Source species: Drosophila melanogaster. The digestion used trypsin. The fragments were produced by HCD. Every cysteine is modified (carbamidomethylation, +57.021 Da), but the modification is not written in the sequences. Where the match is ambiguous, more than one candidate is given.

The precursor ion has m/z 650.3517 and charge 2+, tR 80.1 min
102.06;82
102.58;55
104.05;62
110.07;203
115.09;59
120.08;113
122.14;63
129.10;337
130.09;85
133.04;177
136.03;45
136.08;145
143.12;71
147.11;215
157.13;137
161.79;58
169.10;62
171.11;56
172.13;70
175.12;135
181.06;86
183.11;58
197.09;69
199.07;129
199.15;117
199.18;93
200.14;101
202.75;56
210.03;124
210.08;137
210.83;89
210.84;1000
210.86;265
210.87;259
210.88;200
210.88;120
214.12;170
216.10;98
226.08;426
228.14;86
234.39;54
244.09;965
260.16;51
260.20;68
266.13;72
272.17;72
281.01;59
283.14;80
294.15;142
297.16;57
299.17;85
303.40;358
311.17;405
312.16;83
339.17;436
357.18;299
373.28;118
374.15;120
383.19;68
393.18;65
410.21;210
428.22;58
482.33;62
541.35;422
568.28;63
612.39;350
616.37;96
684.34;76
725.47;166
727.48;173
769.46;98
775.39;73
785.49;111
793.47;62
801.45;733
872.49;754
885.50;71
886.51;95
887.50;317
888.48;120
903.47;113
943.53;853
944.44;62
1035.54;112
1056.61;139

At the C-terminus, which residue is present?
K (lysine).

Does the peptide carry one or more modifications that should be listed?
Negative.

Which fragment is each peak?
mz,ion
147.11,y1
260.20,y2
373.28,y3
616.37,y5
801.45,y7
872.49,y8
943.53,y9
1056.61,y10
244.09,b2
357.18,b3
428.22,b4
129.10,y1-18
130.09,y1-17
226.08,b2-18
339.17,b3-18
410.21,b4-18
102.06,a1
216.10,a2
299.17,NIA internal

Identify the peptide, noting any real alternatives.
1. ENIAAGQNELLK 99%

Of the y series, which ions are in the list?
y1, y2, y3, y5, y7, y8, y9 and y10.